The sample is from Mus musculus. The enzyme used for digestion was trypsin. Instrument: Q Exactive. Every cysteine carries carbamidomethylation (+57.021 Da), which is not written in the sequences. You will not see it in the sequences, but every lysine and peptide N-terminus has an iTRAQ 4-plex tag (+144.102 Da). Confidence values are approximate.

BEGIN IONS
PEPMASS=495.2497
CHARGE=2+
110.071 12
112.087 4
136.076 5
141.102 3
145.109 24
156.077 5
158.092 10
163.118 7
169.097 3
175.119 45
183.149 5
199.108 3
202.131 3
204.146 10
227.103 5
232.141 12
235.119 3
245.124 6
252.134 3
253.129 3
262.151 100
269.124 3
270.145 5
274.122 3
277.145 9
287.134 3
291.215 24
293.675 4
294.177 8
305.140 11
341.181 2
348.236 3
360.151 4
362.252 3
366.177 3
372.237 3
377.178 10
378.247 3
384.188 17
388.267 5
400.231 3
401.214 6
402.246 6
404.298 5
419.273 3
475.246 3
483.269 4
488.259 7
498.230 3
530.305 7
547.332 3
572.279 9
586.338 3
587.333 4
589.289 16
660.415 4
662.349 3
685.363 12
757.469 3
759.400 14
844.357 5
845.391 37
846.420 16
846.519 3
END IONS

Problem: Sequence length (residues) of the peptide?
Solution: The peptide has 7 residues.

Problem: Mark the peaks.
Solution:
  175.119 y1+
  145.109 tag ion
  384.188 y3-NH3+
  589.289 b4+
  685.363 y6+
  305.140 b1+
  158.092 y1-NH3+
  277.145 a1+
  572.279 y5+
  401.214 y3+
  112.087 immonium R-NH3
  475.246 b3+
  269.124 GNP internal
  498.230 y4-NH3+
  287.134 y2-NH3+

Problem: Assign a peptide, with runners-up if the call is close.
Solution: CLGNPER, very likely

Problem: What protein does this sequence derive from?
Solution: V-type proton ATPase catalytic subunit A (Atp6v1a, P50516), residues 394 to 400.